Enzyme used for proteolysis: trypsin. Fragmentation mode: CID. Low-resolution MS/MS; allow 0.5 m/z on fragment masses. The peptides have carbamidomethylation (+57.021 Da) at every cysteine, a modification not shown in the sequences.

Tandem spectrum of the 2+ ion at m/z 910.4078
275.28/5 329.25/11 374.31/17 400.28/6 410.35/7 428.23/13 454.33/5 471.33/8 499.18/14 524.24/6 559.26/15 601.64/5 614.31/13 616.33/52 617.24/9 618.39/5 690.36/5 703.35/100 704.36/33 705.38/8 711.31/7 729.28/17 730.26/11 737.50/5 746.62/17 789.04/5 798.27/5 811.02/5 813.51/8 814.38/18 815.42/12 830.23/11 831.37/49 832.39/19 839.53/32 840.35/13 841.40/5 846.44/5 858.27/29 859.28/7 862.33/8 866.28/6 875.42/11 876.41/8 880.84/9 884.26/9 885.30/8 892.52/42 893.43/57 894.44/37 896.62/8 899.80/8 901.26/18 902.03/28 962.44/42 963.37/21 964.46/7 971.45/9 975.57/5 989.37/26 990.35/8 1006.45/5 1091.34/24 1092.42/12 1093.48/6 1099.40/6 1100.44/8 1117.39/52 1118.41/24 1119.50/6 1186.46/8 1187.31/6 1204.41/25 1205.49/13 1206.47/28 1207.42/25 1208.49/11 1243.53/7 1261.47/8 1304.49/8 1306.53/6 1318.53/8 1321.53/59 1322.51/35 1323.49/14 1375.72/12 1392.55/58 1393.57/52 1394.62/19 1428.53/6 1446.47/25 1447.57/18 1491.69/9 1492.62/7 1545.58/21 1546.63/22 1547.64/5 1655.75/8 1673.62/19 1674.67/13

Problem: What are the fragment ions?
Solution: 703.35 y7, 1321.53 y12, 1392.55 y13, 616.33 y6, 1393.57 y13 isotope, 1117.39 b11, 831.37 y8, 962.44 y9, 1322.51 y12 isotope, 704.36 y7 isotope, 839.53 y16++, 858.27 b9, 1206.47 y11, 989.37 b10, 1207.42 y11 isotope, 1204.41 b12, 1446.47 b15, 1091.34 y10, 1118.41 b11 isotope, 1546.63 b16 isotope, 1545.58 b16, 963.37 y9 isotope, 832.39 y8 isotope, 1673.62 b17, 814.38 y8-NH3, 901.26 parent-H2O++, 1447.57 b15 isotope, 729.28 b8, 374.31 y3, 559.26 y5, 499.18 b6, 614.31 b7, 1674.67 b17 isotope, 1205.49 b12 isotope, 428.23 b5, 1092.42 y10 isotope, 815.42 y8-NH3 isotope, 617.24 y6 isotope, 1491.69 y14, 1304.49 y12-NH3, 1100.44 b11-NH3, 1261.47 b13, 1318.53 b14, 471.33 a6, 990.35 b10 isotope, 1186.46 b12-H2O, 1492.62 y14 isotope, 711.31 b8-H2O, 1243.53 b13-H2O, 859.28 b9 isotope, 1428.53 b15-H2O, 400.28 a5, 1099.40 b11-H2O, 811.02 y15++, 275.28 y2

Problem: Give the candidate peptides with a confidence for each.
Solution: AAGEVADDEMQSGGQVQK
How sure: 0.99
Other possibilities: none close

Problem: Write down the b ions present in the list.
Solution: b5, b6, b7, b8, b9, b10, b11, b12, b13, b14, b15, b16 and b17.

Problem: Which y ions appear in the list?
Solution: y2, y3, y5, y6, y7, y8, y9, y10, y11, y12, y13, y14, y15 and y16.

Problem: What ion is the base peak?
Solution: Peak m/z 703.35 -> y7: the last 7 residues (SGGQVQK), charge 1+.

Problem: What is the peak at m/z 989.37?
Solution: mz=989.37; ion=b10; description=the first 10 residues (AAGEVADDEM), charge 1+